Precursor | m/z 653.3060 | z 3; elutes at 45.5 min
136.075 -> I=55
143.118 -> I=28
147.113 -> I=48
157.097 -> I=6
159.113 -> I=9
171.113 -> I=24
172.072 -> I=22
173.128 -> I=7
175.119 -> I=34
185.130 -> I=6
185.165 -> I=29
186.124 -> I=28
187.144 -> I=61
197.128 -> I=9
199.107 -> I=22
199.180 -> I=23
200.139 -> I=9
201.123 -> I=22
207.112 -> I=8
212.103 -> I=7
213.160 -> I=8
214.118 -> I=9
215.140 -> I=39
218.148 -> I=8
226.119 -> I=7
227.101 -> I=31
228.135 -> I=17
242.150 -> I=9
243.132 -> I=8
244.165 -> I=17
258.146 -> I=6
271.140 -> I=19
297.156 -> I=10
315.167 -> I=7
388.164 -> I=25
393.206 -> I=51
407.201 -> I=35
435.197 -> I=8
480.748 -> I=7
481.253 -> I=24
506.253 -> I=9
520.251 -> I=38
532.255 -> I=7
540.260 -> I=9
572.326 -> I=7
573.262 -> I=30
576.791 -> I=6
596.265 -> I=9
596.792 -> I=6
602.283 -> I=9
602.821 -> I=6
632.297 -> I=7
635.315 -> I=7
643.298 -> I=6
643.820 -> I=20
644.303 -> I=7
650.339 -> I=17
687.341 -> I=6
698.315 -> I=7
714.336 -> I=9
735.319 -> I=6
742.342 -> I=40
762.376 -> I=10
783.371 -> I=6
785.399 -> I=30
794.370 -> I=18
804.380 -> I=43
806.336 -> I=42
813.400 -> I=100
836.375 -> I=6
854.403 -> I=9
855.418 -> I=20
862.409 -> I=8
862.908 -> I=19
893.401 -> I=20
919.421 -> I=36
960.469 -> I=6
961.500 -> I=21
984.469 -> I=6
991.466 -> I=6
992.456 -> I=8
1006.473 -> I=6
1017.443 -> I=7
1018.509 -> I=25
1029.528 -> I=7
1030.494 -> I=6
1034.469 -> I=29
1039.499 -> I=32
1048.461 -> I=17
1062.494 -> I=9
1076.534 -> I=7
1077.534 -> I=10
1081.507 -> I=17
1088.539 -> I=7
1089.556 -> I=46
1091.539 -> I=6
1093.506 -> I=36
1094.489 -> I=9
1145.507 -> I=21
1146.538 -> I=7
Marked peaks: no ion series assigned
Best hit: unassigned

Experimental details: The peptides come from proteins digested with trypsin.